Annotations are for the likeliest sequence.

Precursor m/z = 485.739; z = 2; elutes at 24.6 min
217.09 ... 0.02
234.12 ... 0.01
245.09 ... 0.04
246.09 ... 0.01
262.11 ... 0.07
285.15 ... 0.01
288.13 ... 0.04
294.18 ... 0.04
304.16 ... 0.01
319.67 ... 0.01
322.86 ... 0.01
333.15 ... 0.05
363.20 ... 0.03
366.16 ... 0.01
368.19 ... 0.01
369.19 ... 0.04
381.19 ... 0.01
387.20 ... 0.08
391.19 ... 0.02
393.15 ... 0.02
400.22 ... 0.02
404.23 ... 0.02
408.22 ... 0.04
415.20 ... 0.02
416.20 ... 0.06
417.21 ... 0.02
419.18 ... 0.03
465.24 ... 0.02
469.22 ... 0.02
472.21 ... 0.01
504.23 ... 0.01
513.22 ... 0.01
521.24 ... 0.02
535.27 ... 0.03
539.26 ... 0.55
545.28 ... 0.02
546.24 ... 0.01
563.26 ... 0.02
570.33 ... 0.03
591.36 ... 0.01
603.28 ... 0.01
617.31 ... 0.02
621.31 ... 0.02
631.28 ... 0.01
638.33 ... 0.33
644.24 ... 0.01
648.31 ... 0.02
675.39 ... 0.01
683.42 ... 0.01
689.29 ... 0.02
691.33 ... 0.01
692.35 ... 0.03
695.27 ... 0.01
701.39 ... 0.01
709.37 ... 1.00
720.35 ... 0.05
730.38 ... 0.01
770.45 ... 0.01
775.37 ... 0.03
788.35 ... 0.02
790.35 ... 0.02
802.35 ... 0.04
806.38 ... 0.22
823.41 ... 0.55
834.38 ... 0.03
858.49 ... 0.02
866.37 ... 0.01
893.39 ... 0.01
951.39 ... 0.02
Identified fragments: y2 +FK = 294.18; y3 +N = 408.22; y4 +M = 539.26; y5 +V = 638.33; y5 2+ = 319.67; y6 +A = 709.37; y7 +N = 823.41; b2 +FN = 262.11; b3 +A = 333.15; b5 +VM = 563.26; y3-NH3 = 391.19; y6-NH3 = 692.35; y7-NH3 = 806.38; b2-NH3 = 245.09; a2 = 234.12; internal MN = 246.09; internal NAV = 285.15; internal MNF = 393.15
Peptide: FNAVMNFK - 99%
Modifications: none
Molecular formula: C45H67N11O11S
Calculated mass: 969.4742 Da
Matched intensity: 73%
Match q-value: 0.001
Protein's organism: Periconia digitata
Specificity: one end was not made by the enzyme
Order taken from the database: F7-K8

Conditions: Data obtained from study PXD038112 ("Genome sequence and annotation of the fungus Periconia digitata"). The biological source of the sample is Periconia digitata. The peptides result from digestion with trypsin. Measurements were performed with timsTOF Pro as the instrument.